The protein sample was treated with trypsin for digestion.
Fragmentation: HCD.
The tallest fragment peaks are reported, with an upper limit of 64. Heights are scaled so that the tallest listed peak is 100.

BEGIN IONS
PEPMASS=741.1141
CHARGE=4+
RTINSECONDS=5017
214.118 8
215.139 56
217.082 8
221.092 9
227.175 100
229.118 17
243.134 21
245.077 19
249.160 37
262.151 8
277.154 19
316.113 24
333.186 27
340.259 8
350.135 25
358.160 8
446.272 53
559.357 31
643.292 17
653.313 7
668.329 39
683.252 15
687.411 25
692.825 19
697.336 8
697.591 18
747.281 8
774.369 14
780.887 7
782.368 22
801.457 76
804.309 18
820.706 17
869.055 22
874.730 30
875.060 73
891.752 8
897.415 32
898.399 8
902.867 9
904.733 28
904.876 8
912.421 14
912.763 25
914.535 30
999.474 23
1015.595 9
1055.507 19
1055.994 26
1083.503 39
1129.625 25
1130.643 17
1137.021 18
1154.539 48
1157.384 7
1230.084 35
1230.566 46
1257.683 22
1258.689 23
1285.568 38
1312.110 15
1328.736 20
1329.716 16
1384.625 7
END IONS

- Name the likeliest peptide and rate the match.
  LLIYGEYC[Carbamidomethyl]SHMEHAQNTLNQLLASR
Certainty: 99%

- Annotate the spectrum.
  y2	262.151
y3	333.186
y4	446.272
y5	559.357
y6	687.411
y7	801.457
y8	914.535
y9	1015.595
y10	1129.625
y11	1257.683
y12	1328.736
y18++	1055.507
y19++	1137.021
y21++	1230.084
y22+++	874.730
y23+++	912.421
b2	227.175
b3	340.259
int. YGE	350.135
y22+++ 13C	875.060
y23+++ 13C	912.763
y11 13C	1258.689

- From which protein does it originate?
  Guanine nucleotide exchange factor VAV2 (VAV2, P52735), residues 280 to 304.

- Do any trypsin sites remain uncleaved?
  No missed sites.